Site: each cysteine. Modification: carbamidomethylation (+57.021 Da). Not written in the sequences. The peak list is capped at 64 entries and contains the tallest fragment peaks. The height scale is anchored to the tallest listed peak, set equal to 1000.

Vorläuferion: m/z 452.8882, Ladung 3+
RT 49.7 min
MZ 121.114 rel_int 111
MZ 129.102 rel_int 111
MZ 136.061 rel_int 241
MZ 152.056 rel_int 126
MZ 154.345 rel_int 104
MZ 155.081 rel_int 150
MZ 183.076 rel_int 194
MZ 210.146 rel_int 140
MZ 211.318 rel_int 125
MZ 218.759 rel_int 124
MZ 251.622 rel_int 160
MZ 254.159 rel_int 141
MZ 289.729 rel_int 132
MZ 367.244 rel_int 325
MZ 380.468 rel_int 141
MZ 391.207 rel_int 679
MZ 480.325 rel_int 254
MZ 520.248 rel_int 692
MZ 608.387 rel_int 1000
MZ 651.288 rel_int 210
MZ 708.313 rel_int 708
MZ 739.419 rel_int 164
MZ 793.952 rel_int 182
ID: RPIIAGMEFS[Phospho]R [confident]
Matched intensity: 67%
From protein: Sphingosine 1-phosphate receptor 1 (S1PR1, P21453)
Taxon: Homo sapiens
Assignments:
608.387,b6
708.313,y6-H3PO4
520.248,y4-H3PO4
391.207,y3-H3PO4
367.244,b3
480.325,b4
651.288,y5-H3PO4
739.419,b7
254.159,b2

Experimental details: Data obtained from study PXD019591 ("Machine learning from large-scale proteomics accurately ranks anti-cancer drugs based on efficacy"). Species: Homo sapiens. Recorded for this sample: material: cancer cell line. Protease used: trypsin. For these measurements the instrument was Q Exactive Plus.